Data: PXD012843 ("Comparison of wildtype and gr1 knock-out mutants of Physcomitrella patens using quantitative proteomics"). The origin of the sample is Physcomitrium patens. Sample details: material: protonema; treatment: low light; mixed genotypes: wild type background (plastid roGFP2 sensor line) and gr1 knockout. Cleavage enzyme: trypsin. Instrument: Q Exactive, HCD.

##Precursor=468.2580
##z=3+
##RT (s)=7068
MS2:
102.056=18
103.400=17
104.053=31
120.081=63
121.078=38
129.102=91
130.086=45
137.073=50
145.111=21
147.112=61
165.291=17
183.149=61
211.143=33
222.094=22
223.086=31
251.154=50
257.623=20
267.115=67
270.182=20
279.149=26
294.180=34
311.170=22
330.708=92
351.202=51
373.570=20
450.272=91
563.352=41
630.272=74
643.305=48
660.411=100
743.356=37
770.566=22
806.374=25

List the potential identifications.
1. AKEEGDLPLVGFK	99%

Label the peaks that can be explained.
147.112 is y(1), 294.180 is y(2), 351.202 is y(3), 450.272 is y(4), 563.352 is y(5), 660.411 is y(6), 330.708 is y(6)^2, 630.272 is b(6), 743.356 is b(7), 129.102 is y(1)-18, 130.086 is y(1)-17, 311.170 is b(3)-18, 183.149 is int LP-28, 211.143 is int LP, 270.182 is int LVG, 102.056 is imm E, 120.081 is imm F

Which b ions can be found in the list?
b6 and b7.

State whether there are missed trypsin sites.
Yes; the enzyme missed 1, after K2.

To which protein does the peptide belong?
6-phosphogluconate dehydrogenase, decarboxylating (LOC112292009, A9SCV7), residues 54 to 66.

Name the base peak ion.
The annotation at m/z 660.411 is y(6), which stands for the last 6 residues (PLVGFK), charge 1+.